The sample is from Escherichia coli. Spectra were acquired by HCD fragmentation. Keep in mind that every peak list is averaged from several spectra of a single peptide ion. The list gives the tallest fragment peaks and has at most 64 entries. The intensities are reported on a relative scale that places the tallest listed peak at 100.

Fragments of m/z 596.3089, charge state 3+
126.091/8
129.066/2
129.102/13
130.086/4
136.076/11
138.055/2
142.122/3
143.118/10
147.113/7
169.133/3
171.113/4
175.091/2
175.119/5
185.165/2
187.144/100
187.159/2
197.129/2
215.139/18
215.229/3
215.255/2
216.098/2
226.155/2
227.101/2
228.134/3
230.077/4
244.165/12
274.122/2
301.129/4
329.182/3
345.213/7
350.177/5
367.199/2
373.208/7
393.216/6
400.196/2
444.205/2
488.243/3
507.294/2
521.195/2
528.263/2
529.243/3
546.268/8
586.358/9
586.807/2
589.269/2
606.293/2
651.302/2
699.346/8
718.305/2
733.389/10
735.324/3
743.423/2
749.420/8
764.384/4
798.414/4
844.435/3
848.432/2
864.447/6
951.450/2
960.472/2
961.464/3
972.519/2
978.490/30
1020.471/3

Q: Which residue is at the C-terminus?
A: Lysine, written K.

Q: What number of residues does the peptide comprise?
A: Length: 15 residues.

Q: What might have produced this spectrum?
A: HYVEK(+42.01)VQQPEFAAAK
P(correct): 99%
Competing matches: n/a

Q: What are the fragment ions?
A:
* 126.09 = imm K(ac)-17
* 129.10 = y1-18
* 130.09 = y1-17
* 136.08 = imm Y
* 143.12 = imm K(ac)
* 147.11 = y1
* 301.13 = b2
* 350.18 = b5(2+)
* 367.20 = y7(2+)
* 400.20 = b3
* 507.29 = y5
* 529.24 = b4
* 699.35 = b5
* 733.39 = y7
* 798.41 = b6

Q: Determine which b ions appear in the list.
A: b2, b3, b4, b5 and b6.

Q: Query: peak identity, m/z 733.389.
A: m/z 733.389 is y7: the last 7 residues (PEFAAAK), charge 1+.

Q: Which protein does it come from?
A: Isocitrate lyase (aceA, P0A9G6), residues 377 to 391.